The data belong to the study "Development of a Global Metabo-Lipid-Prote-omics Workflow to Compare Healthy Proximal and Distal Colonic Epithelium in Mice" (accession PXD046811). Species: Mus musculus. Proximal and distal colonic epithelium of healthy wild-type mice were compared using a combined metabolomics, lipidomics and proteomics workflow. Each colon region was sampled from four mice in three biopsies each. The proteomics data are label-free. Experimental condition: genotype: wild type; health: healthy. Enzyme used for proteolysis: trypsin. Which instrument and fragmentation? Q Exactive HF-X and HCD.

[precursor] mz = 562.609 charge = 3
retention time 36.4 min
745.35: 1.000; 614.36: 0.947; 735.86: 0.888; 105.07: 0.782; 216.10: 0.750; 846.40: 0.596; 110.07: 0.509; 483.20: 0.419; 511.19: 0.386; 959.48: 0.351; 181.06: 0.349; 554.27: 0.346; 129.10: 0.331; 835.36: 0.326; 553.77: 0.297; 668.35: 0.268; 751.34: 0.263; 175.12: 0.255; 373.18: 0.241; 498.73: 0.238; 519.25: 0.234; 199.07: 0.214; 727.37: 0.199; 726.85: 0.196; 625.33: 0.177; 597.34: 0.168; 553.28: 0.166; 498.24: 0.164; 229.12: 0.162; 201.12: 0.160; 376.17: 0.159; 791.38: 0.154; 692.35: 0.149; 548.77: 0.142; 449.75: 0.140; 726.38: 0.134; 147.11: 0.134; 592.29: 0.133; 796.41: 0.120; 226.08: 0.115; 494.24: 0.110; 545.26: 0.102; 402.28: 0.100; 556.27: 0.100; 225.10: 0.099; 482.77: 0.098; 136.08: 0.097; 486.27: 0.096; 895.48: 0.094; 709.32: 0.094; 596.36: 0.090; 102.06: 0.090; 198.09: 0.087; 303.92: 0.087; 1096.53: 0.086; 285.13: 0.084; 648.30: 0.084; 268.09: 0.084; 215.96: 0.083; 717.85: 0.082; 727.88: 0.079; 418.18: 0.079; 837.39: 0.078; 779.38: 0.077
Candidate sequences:
- SQSTVSHLTPESQER: firm
Molecular formula: C68H112N22O28 | Calculated monoisotopic mass: 1684.8016 Da | Explained intensity: 43% | Backbone bonds with an ion: 10 of 14 | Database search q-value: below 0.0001
Fragment matches: 102.06: immonium E | 110.07: immonium H | 175.12: y_1 | 198.09: b_2-H2O | 199.07: b_2-NH3 | 201.12: internal-TV | 216.10: b_2 | 225.10: internal-SH | 373.18: y_6++ | 519.25: y_4 | 548.77: y_9++ | 592.29: y_10++ | 648.30: y_5 | 692.35: y_12++ | 726.85: y_13-H2O++ | 735.86: y_13++ | 745.35: y_6 | 791.38: y_14-NH3++ | 846.40: y_7 | 959.48: y_8 | 1096.53: y_9